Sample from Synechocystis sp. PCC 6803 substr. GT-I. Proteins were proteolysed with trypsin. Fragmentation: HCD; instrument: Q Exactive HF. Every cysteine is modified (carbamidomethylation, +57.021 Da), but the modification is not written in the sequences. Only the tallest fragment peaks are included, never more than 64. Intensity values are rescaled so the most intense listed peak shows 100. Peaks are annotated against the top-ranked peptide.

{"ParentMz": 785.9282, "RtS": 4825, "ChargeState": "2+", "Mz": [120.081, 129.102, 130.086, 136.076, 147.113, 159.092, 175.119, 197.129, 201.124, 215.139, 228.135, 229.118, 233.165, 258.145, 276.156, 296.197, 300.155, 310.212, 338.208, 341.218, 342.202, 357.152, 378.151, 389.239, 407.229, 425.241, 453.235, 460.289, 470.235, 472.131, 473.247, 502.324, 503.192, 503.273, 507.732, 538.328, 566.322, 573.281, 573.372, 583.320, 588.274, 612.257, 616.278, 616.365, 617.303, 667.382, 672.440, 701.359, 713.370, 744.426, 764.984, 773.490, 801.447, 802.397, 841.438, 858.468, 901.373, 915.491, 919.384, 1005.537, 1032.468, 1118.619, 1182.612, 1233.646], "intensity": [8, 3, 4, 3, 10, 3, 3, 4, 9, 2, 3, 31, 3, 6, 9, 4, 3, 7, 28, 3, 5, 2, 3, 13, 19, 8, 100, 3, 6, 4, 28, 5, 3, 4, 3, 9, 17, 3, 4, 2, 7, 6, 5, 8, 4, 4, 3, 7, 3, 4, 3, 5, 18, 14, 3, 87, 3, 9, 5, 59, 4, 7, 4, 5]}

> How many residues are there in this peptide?
A total of 14 residues.

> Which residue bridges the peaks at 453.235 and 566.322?
gap=113.087; residue=leucine or isoleucine (L/I); residue mass=113.084

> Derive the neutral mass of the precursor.
1569.842 Da, calculated as (m/z − 1.00728) × 2.

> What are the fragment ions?
147.113: y1 +K; 276.156: y2 +E; 389.239: y3 +L; 502.324: y4 +L; 616.365: y5 +N; 744.426: y6 +Q; 801.447: y7 +G; 858.468: y8 +G; 1005.537: y9 +F; 503.273: y9++; 1118.619: y10 +L; 1233.646: y11 +D; 338.208: b3 +[Gln->pyro-Glu]-QLL; 453.235: b4 +D; 566.322: b5 +L; 1182.612: b11; 129.102: y1-H2O; 130.086: y1-NH3; 258.145: y2-H2O; 841.438: y8-NH3; 197.129: a2; 310.212: a3; 425.241: a4; 201.124: int LD-CO; 228.135: int NL; 229.118: int LD; 341.218: int NLL; 342.202: int LLD; 357.152: int GGQN; 120.081: F immonium

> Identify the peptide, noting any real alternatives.
[Gln->pyro-Glu]-QLLDLFGGQNLLEK
Confidence: 0.99

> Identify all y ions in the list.
y1, y2, y3, y4, y5, y6, y7, y8, y9, y10 and y11.

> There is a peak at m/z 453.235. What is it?
m/z 453.235, ion b4, the first 4 residues (QLLD), charge 1+.

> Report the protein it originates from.
DNA repair protein RecN (recN, P74374), residues 147 to 160.

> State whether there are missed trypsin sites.
It has none.